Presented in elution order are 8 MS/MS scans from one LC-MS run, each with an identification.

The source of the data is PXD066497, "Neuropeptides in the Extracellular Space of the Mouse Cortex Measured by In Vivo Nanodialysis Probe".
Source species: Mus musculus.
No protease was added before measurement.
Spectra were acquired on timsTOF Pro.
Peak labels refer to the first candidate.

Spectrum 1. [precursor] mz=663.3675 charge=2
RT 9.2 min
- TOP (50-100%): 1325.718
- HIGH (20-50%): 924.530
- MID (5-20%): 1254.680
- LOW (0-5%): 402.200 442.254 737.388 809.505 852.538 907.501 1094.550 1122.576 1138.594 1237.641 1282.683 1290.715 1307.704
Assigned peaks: y4 at 402.200, b8 at 809.505, b9-NH3 at 907.501, b9 at 924.530, y11-NH3 at 1138.594, y12-NH3 at 1237.641, y12 at 1254.680
Ranked matches:
1. AVGVRLRGDPTNA, probability 90%
Mods: none; Formula: C55H96N20O18; Bond coverage: 3 of 12; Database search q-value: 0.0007; From protein: Hexokinase-1 (Hk1, P17710); Precursor neutral mass: 1324.720 Da

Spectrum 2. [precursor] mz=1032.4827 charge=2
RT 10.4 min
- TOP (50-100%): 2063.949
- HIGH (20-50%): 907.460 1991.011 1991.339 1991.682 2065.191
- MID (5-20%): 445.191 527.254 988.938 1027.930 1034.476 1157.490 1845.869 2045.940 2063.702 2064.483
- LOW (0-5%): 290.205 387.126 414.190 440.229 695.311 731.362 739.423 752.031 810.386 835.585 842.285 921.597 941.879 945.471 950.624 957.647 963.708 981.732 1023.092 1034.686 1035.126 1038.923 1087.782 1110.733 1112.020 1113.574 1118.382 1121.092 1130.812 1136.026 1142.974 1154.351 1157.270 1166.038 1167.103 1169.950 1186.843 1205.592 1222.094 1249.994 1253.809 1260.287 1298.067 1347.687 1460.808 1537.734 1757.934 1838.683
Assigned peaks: b4 at 440.229, y4 at 445.191, b5 at 527.254, b15(2+) at 731.362, b17(2+) at 810.386, b9 at 907.460, y12 at 1157.490, b13 at 1205.592, y16 at 1537.734, b19 at 1845.869, precursor at 2063.949
Ranked matches:
1. DRPASPPSVPGGSQQGTPEEA, probability 90%
Mods: none; Formula: C85H134N26O34; Bond coverage: 7 of 20; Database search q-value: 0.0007; From protein: Neurosecretory protein VGF (Vgf, Q0VGU4); Precursor neutral mass: 2062.951 Da

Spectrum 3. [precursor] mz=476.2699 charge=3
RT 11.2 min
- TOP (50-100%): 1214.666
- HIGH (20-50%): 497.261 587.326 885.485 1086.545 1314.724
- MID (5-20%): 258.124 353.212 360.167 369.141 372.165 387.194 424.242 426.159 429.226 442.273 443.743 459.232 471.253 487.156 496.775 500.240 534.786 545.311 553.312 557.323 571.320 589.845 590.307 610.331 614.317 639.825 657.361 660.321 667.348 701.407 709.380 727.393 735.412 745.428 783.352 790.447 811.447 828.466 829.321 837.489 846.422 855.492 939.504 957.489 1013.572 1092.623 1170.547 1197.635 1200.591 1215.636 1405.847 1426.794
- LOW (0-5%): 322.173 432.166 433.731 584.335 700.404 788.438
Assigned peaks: y3 at 360.167, y4 at 459.232, y5 at 587.326, y11(2+) at 657.361, y6 at 700.404, b6-H2O at 709.380, b6 at 727.393, y7-NH3 at 811.447, y7 at 828.466, y8-H2O at 939.504, y9 at 1086.545, precursor at 1426.794
Ranked matches:
1. IVKEEQLKVHGF, probability 99%
Mods: none; Formula: C66H107N17O18; Bond coverage: 7 of 11; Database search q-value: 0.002; From protein: Eukaryotic translation initiation factor 1b (Eif1b, Q9CXU9); Precursor neutral mass: 1425.788 Da

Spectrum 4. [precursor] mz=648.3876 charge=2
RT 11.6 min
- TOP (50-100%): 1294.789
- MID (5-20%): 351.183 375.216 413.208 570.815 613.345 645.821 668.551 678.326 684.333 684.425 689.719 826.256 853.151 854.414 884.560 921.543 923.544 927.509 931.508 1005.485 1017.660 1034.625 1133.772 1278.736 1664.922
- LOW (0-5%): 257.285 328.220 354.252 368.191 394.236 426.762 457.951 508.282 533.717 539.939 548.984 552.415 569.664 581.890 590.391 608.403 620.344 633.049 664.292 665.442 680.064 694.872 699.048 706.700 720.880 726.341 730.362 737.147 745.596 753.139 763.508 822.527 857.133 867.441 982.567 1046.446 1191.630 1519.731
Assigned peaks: b4 at 413.208, y6 at 684.425, b9 at 921.543, b10 at 1034.625
Ranked matches:
1. ANQVKAPLVLKD, probability 90%
Mods: none; Formula: C58H102N16O17; Bond coverage: 4 of 11; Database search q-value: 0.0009; From protein: Parkinson disease protein 7 homolog (Park7, Q99LX0); Precursor neutral mass: 1294.761 Da

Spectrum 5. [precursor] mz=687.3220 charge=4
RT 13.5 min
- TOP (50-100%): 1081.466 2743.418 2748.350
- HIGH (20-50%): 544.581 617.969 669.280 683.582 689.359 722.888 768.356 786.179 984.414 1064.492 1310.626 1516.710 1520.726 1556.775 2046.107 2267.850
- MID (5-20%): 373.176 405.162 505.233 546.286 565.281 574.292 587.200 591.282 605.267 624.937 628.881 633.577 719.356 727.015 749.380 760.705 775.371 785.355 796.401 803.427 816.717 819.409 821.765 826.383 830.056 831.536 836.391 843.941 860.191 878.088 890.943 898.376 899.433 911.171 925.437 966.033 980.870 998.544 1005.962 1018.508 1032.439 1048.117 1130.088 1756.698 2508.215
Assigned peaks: int TDR at 373.176, b4 at 405.162, b11-NH3(2+) at 565.281, b6 at 605.267, y5 at 669.280, b20(3+) at 727.015, y6 at 768.356, b8 at 775.371, b17(2+) at 925.437, y8 at 984.414, y17-H2O(2+) at 1005.962, b10 at 1018.508, y9 at 1081.466, b14-NH3 at 1520.726
Ranked matches:
1. PFGCVTLGDKKNYNQPSEVTDRYD, probability 90%
Mods: none; Formula: C119H180N32O41S; Bond coverage: 10 of 23; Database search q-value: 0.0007; From protein: CaM kinase-like vesicle-associated protein (Camkv, Q3UHL1); Precursor neutral mass: 2745.259 Da

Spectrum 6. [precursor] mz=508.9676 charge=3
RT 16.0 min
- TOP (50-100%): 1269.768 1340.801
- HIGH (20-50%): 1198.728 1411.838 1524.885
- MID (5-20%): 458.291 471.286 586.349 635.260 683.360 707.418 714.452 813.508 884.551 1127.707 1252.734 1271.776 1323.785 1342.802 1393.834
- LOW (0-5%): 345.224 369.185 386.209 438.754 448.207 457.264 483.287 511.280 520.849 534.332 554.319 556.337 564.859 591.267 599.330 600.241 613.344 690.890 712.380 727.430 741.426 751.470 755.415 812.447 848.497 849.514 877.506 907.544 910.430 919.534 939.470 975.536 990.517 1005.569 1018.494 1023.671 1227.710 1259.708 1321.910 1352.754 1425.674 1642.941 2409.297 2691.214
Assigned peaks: y3 at 345.224, int AASR at 386.209, y15(3+) at 471.286, b8 at 712.380, y7 at 714.452, y8 at 813.508, y9 at 884.551, y11 at 1127.707, y12 at 1198.728, y13-NH3 at 1252.734, y13 at 1269.768, y14-NH3 at 1323.785, y14 at 1340.801, y15-H2O at 1393.834, y15 at 1411.838, precursor at 1524.885
Ranked matches:
1. (ac)-AAAAASRAVGAKLGLR, probability 99%
Mods: acetylation on the N-terminus; Formula: C65H117N23O19; Bond coverage: 9 of 15; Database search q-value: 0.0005; From protein: NADH dehydrogenase [ubiquinone] 1 alpha subcomplex subunit 2 (Ndufa2, Q9CQ75); Precursor neutral mass: 1523.881 Da

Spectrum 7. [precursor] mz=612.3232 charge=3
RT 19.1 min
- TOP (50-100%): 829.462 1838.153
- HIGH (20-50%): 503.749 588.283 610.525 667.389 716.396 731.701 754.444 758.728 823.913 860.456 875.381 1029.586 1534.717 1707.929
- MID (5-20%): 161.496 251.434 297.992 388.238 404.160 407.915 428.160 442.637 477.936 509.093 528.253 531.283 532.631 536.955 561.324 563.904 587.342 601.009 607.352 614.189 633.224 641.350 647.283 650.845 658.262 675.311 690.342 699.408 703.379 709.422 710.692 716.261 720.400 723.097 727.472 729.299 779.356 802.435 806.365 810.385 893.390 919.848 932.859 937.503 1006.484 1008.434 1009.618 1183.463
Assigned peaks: b10(2+) at 503.749, y5 at 587.342, b6 at 588.283, y6 at 716.396, b8 at 806.365, b15(2+) at 823.913, y7 at 829.462, b9-H2O at 875.381, b9 at 893.390, b10 at 1006.484, y9 at 1029.586
Ranked matches:
1. KTGTAEMSSILEERILG, probability 90%
Mods: none; Formula: C77H135N21O28S; Bond coverage: 7 of 16; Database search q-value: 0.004; From protein: ATP synthase F(1) complex subunit alpha, mitochondrial (Atp5f1a, Q03265); Precursor neutral mass: 1833.948 Da

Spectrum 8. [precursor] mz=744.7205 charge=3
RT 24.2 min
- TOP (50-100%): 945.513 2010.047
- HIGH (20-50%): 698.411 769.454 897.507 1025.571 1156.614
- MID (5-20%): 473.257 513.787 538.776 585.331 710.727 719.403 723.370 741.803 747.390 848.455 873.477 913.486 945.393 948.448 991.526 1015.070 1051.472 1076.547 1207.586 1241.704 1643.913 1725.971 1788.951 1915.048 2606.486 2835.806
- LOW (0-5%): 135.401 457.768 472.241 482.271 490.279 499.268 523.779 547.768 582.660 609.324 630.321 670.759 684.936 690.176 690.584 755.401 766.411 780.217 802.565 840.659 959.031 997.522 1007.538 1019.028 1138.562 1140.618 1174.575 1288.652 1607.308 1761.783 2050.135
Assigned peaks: y9(2+) at 473.257, int PEVR at 482.271, y10(2+) at 538.776, b5 at 585.331, b6 at 698.411, b7 at 769.454, y8 at 848.455, b8 at 897.507, y9 at 945.513, b9 at 1025.571, y10 at 1076.547, b10 at 1156.614, y11 at 1207.586, b18 at 2010.047
Ranked matches:
1. SRLDLIAQQMMPEVRGALFG, probability 99%
Mods: none; Formula: C97H162N28O28S2; Bond coverage: 9 of 19; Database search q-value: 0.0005; From protein: V-type proton ATPase subunit E 1 (Atp6v1e1, P50518); Precursor neutral mass: 2231.140 Da